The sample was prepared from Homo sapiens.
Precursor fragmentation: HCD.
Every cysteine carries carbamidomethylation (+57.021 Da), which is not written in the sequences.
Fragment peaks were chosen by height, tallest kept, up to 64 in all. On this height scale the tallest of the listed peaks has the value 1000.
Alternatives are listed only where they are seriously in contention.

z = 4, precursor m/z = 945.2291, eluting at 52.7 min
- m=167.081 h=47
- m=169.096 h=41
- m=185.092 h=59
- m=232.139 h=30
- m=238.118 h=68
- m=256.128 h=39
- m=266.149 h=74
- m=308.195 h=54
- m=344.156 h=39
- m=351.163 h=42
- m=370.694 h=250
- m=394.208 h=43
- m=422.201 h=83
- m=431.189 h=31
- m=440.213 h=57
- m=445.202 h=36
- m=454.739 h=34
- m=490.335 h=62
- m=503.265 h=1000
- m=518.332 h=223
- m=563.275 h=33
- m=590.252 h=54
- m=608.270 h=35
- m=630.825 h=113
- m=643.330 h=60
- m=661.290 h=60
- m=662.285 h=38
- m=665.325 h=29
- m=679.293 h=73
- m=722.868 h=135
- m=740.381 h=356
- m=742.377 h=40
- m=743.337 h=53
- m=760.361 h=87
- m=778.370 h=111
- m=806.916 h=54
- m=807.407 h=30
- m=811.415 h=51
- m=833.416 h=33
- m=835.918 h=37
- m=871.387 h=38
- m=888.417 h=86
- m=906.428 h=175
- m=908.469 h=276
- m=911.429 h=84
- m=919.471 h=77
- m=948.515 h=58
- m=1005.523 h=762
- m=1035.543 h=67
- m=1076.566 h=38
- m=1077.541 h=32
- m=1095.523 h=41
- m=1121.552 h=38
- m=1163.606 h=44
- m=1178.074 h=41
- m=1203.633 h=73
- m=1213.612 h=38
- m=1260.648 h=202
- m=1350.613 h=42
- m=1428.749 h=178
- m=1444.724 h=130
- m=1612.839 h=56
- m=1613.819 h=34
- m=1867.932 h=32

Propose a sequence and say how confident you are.
SQQTYAVQPPLPLPGFESPAGPAPSPSAPPAPPWQGR (99%)

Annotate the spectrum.
int SP-H2O (167.081), int PA (169.096), int SP (185.092), y_2 (232.139), int SPA-H2O (238.118), int SPA (256.128), int PAP (266.149), int PPL (308.195), b_3 (344.156), y_6++ (370.694), int PAGPA (394.208), int PGFE (431.189), int PSPSA (440.213), b_4 (445.202), y_8++ (454.739), y_9++ (503.265), int PPLPL (518.332), b_5-H2O (590.252), b_5 (608.270), y_12++ (630.825), y_5 (643.330), b_6-H2O (661.290), y_14++ (722.868), y_6 (740.381), b_7-H2O (760.361), b_7 (778.370), y_16++ (806.916), y_7 (811.415), b_8-H2O (888.417), b_8 (906.428), y_8 (908.469), y_19++ (919.471), y_9 (1005.523), y_10 (1076.566), y_24++ (1178.074), b_11 (1213.612), y_12 (1260.648), y_14 (1444.724)

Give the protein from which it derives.
Transcriptional enhancer factor TEF-3 (TEAD4, Q15561), residues 181 to 217.